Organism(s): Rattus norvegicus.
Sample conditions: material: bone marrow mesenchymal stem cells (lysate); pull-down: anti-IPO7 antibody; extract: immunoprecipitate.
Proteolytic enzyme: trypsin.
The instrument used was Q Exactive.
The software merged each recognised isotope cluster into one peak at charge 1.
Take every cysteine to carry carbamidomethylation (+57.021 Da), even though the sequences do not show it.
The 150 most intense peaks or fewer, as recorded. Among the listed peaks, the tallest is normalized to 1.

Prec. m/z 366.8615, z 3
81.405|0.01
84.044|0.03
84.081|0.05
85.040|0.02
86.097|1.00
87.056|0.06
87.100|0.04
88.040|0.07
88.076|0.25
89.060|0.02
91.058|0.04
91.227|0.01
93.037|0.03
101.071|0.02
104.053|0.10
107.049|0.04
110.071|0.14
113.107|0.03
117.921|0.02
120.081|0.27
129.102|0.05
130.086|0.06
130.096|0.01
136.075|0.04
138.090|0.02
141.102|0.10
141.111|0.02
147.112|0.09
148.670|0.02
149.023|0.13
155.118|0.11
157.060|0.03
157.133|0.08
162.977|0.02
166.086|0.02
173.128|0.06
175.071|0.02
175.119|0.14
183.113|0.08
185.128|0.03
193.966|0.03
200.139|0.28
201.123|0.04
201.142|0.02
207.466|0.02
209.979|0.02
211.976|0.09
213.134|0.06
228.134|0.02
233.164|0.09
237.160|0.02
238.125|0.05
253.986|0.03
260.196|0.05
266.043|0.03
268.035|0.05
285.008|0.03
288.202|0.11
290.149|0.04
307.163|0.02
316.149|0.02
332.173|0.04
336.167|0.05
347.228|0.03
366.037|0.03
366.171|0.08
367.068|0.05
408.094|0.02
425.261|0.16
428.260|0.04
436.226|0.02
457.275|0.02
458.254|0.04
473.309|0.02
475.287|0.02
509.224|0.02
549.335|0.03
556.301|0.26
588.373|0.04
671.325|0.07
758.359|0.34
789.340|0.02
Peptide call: NILSDMHLR
Confidence: very strong
Mods: none | Error: -2.3 ppm | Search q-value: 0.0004 | Cleavage: one end was not made by the enzyme | Residues whose order the peaks leave open: N1-I2
Peaks accounted for: 86.097 -> imm(L/I); 87.056 -> a1; 87.100 -> imm(L/I) iso1; 88.040 -> imm(D); 104.053 -> imm(M); 110.071 -> imm(H); 173.128 -> internal LS-CO; 175.119 -> y1; 183.113 -> internal LS-H2O; 200.139 -> a2; 201.123 -> internal LS; 201.142 -> a2 iso1; 213.134 -> y3++; 228.134 -> b2; 288.202 -> y2; 316.149 -> internal LSD; 336.167 -> y5++; 425.261 -> y3; 436.226 -> y7++; 556.301 -> y4; 671.325 -> y5; 758.359 -> y6